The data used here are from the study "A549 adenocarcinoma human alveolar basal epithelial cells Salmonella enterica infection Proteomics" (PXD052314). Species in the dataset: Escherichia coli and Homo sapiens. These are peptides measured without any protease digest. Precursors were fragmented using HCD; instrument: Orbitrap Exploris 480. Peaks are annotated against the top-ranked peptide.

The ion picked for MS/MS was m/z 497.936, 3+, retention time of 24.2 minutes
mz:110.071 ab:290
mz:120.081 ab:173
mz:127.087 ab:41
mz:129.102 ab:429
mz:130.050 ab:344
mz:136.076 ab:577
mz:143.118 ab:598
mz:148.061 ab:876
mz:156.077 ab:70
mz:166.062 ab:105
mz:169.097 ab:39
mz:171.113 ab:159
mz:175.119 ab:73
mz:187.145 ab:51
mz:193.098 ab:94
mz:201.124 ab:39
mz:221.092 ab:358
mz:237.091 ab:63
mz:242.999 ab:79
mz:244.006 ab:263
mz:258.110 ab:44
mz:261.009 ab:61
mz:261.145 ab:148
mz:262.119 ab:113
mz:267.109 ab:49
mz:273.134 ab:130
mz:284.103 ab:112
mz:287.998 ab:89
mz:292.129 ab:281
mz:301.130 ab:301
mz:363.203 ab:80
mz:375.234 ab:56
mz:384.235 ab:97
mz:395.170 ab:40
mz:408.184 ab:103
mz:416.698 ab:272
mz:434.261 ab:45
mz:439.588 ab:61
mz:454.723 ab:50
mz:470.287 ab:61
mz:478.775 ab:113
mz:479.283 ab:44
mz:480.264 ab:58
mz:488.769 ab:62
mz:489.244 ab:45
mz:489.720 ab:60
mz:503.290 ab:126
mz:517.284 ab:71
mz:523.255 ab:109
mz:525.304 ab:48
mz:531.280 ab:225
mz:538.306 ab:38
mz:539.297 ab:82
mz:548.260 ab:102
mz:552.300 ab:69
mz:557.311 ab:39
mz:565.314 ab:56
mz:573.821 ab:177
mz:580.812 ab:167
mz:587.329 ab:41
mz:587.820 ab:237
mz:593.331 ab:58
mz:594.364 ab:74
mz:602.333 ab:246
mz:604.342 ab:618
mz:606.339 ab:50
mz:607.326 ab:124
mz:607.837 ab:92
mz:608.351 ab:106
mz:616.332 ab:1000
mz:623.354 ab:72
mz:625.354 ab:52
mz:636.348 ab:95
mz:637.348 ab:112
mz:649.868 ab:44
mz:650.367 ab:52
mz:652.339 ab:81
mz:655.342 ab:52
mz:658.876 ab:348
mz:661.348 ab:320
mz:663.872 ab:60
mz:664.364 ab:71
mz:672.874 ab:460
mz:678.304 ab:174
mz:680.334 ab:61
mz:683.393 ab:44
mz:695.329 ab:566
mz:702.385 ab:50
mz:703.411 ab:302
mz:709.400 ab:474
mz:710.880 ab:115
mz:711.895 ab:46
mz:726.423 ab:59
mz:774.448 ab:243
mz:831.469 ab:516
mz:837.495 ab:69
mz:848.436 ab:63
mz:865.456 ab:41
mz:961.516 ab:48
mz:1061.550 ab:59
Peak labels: 110.071 = immonium H, 130.050 = y1-H2O, 143.118 = a2, 148.061 = y1, 171.113 = b2, 258.110 = internal-EGA, 261.145 = y2, 384.235 = b4, 395.170 = internal-HEGA, 478.775 = b9-H2O(2+), 552.300 = b10(2+), 580.812 = b11(2+), 607.326 = b12-H2O(2+), 616.332 = b12(2+), 652.339 = y12-H2O(2+), 661.348 = y12(2+), 663.872 = b13-H2O(2+), 664.364 = b13-NH3(2+), 672.874 = b13(2+), 709.400 = b7, 710.880 = y13(2+), 837.495 = b8
Rank 1: AVGRPLDKHEGALE
Certainty: 99%
Intensity explained: 36%
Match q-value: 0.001
Neutral mass: 1490.786 Da
Order not fixed by the main ion series: G3-R4, P5-D7, H9-E10